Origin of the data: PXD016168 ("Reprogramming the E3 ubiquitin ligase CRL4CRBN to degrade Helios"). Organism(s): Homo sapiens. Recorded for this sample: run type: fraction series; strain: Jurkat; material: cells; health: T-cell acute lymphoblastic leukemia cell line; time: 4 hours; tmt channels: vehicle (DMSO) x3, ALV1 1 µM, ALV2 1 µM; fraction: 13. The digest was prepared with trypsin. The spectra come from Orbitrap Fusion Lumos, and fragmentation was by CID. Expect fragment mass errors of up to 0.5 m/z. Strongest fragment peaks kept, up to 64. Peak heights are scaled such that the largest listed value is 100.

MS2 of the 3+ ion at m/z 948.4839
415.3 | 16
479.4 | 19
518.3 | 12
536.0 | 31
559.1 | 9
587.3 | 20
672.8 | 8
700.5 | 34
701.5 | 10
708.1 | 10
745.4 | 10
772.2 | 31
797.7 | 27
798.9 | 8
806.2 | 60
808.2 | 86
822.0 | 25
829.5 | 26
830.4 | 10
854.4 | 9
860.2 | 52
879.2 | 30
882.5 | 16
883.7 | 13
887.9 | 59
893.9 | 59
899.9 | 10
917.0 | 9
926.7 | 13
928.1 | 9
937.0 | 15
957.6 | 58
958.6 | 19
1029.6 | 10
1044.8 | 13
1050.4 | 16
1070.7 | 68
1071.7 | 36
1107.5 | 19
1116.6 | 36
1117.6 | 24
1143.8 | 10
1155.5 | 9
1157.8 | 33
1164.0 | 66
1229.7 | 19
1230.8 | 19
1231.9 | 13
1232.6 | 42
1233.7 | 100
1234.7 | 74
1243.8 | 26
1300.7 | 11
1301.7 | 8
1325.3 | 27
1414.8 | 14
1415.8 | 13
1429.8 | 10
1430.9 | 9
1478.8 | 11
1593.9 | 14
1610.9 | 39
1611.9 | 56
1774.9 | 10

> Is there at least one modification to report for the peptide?
Yes, the peptide carries a TMT 6/10/11-plex tag on the N-terminus.

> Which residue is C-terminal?
F (phenylalanine).

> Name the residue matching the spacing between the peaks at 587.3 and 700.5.
The separation is 113.2, consistent with leucine or isoleucine (L/I) at residue mass 113.1.

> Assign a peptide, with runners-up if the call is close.
1. (tmt)-ENNIEQIYPVNAISFHNIHNTF - very high

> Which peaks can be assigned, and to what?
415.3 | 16 b5++
479.4 | 19 b6++
518.3 | 12 y4+
536.0 | 31 b7++
559.1 | 9 y9++
587.3 | 20 b3+
672.8 | 8 y17+++
700.5 | 34 b4+
701.5 | 10 b4+ isotope
708.1 | 10 y12++
745.4 | 10 y6+
772.2 | 31 b11++
797.7 | 27 unknown
798.9 | 8 b12-H2O++
806.2 | 60 y14++
808.2 | 86 b12++
822.0 | 25 b19+++
829.5 | 26 b5+
830.4 | 10 b5+ isotope
854.4 | 9 unknown
860.2 | 52 b20+++
879.2 | 30 unknown
882.5 | 16 y7+
883.7 | 13 unknown
887.9 | 59 y15++
893.9 | 59 b21+++
899.9 | 10 unknown
917.0 | 9 unknown
926.7 | 13 unknown
928.1 | 9 unknown
937.0 | 15 unknown
957.6 | 58 b6+
958.6 | 19 b6+ isotope
1029.6 | 10 y8+
1044.8 | 13 unknown
1050.4 | 16 b16++
1070.7 | 68 b7+
1071.7 | 36 b7+ isotope
1107.5 | 19 b17++
1116.6 | 36 y9+
1117.6 | 24 y9+ isotope
1143.8 | 10 unknown
1155.5 | 9 unknown
1157.8 | 33 unknown
1164.0 | 66 b18++
1229.7 | 19 y10+
1230.8 | 19 unknown
1231.9 | 13 unknown
1232.6 | 42 unknown
1233.7 | 100 b8+
1234.7 | 74 b8+ isotope
1243.8 | 26 unknown
1300.7 | 11 y11+
1301.7 | 8 y11+ isotope
1325.3 | 27 unknown
1414.8 | 14 y12+
1415.8 | 13 y12+ isotope
1429.8 | 10 b10+
1430.9 | 9 b10+ isotope
1478.8 | 11 unknown
1593.9 | 14 y14-NH3+
1610.9 | 39 y14+
1611.9 | 56 unknown
1774.9 | 10 unknown

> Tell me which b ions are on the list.
b3, b4, b5, b6, b7, b8, b10, b11, b12, b16, b17, b18, b19, b20 and b21.

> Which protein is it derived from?
Mitotic checkpoint protein BUB3 (BUB3, O43684), residues 228 to 249.